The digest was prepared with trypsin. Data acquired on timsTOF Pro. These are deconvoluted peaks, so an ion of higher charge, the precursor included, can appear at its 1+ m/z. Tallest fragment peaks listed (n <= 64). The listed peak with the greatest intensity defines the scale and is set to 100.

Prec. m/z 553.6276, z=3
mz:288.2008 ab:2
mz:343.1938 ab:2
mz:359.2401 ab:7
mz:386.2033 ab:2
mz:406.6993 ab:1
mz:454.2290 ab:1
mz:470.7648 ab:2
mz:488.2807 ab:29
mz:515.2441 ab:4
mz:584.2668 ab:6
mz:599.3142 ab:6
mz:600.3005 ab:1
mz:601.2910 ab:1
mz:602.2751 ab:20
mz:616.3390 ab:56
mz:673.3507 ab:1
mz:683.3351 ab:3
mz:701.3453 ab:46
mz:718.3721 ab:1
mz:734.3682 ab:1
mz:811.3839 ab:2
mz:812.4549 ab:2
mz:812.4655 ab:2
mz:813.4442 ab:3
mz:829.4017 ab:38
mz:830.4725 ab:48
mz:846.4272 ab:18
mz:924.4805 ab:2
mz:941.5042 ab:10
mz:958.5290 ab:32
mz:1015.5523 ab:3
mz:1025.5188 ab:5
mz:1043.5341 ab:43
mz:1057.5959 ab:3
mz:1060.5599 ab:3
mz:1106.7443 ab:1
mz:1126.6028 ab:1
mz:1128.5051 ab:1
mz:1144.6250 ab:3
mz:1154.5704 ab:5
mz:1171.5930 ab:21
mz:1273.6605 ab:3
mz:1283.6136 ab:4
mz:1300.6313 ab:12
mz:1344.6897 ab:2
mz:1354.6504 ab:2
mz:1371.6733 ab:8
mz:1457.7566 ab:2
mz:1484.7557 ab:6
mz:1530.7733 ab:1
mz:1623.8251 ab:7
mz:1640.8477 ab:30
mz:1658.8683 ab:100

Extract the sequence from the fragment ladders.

Given a precursor m/z of 553.6276 and a charge of 3+, the neutral mass equals 1657.861 Da.

y-ion ladder, read starting at the C-terminus, from H2O plus a proton (19.018):
y2 288.2008: +269.1830 = possibly L/I + R
y3 359.2401: +71.0393 = A
y4 488.2807: +129.0406 = E
y5 616.3390: +128.0583 = Q
y ion 830.4725: +214.1335 = possibly L/I + T
y ion 958.5290: +128.0565 = Q
y ion 1057.5959: +99.0669 = V
y ion 1144.6250: +87.0291 = S
y ion 1273.6605: +129.0355 = E
y ion 1530.7733: +257.1128 = possibly A + W, or E + Q
Last y ion to whole peptide (MH+): 128.09 = K

b series, read from the N-terminus, starting from a proton (1.007):
b ion 386.2033: +385.1960 = an unresolved gap
b ion 515.2441: +129.0408 = E
b ion 602.2751: +87.0310 = S
b ion 701.3453: +99.0702 = V
b ion 829.4017: +128.0564 = Q
b ion 1043.5341: +214.1324 = possibly L/I + T
b ion 1171.5930: +128.0589 = Q
b ion 1300.6313: +129.0383 = E
b ion 1371.6733: +71.0420 = A
b ion 1484.7557: +113.0824 = L/I
From the last b ion to the whole peptide (MH+ - H2O): 156.10 = R

These singly charged ions give only part of the sequence: K<gap 257.1128>ESVQ<gap 214.1324>QEALR. Leu and Ile weigh the same, so both are written L.

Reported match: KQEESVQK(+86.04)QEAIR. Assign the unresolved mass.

- QE: calculated 257.101, observed 257.1128
- K(+86.04): calculated 214.132, observed 214.1324
Whole peptide: calculated 1657.864 Da, measured 1657.861.

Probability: 90%
Ion assignments:
y2	288.2008
QK(+86.04) internal	343.1938
y3	359.2401
b3	386.2033
y7-H2O^2	470.7648
y4	488.2807
b4	515.2441
b5-H2O	584.2668
y5-NH3	599.3142
QK(+86.04)QE internal	600.3005
b5	602.2751
y5	616.3390
a6	673.3507
b6-H2O	683.3351
b6	701.3453
b12-NH3^2	734.3682
b7-H2O	811.3839
y6-H2O	812.4655
y6-NH3	813.4442
b7	829.4017
y6	830.4725
y7-NH3	941.5042
y7	958.5290
b8-H2O	1025.5188
b8	1043.5341
y8	1057.5959
y9	1144.6250
b9-NH3	1154.5704
b9	1171.5930
y10	1273.6605
b10-NH3	1283.6136
b10	1300.6313
b11-NH3	1354.6504
b11	1371.6733
b12	1484.7557
y12	1530.7733
parent	1658.8683